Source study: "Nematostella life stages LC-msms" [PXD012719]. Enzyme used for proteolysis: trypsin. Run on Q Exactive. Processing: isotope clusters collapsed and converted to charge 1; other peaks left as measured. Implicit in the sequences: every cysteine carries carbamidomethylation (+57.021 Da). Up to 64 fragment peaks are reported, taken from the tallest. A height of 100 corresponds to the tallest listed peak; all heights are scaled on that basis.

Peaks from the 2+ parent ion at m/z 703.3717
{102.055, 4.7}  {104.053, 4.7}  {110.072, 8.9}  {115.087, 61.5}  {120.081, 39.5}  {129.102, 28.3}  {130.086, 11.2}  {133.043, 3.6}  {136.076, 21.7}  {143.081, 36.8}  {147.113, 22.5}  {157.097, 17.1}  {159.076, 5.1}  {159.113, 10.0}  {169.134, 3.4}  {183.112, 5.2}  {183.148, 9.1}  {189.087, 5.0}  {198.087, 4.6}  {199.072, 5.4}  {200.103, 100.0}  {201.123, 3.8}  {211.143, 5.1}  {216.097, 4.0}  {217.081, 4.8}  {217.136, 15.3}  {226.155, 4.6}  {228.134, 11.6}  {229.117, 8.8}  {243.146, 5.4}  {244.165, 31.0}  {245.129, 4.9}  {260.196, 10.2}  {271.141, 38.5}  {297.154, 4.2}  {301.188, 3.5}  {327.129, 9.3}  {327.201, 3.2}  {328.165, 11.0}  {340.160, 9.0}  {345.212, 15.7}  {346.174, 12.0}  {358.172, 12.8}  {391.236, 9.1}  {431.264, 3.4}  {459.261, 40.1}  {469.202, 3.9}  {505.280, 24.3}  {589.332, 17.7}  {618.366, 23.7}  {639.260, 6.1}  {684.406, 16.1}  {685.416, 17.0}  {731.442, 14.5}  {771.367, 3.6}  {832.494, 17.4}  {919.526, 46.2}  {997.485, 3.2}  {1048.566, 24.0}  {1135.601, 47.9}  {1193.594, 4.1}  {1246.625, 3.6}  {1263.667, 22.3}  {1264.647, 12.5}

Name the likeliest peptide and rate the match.
[Carbamyl]-VGASESTLLNMLK [90%]

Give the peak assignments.
- 200.103: b2
- 115.087: a1
- 1135.601: y10
- 919.526: y8
- 271.141: b3
- 143.081: b1
- 129.102: y1-H2O
- 505.280: y4
- 1048.566: y9
- 618.366: y5
- 147.113: y1
- 1263.667: y12
- 832.494: y7
- 731.442: y6
- 358.172: b4
- 228.134: int LN
- 130.086: y1-NH3
- 260.196: y2
- 391.236: y3
- 340.160: b4-H2O
- 243.146: a3
- 199.072: int SE-H2O
- 159.076: int AS
- 189.087: int ST
- 217.081: int SE
- 104.053: immonium M
- 102.055: immonium E
- 198.087: int GAS-H2O
- 216.097: int GAS
- 469.202: b5-H2O
- 1246.625: y12-NH3
- 997.485: b10-H2O

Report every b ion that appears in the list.
b1, b2, b3 and b4.

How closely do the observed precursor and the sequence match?
Expected m/z 703.3714; deviation +0.4 ppm.

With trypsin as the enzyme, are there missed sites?
Zero.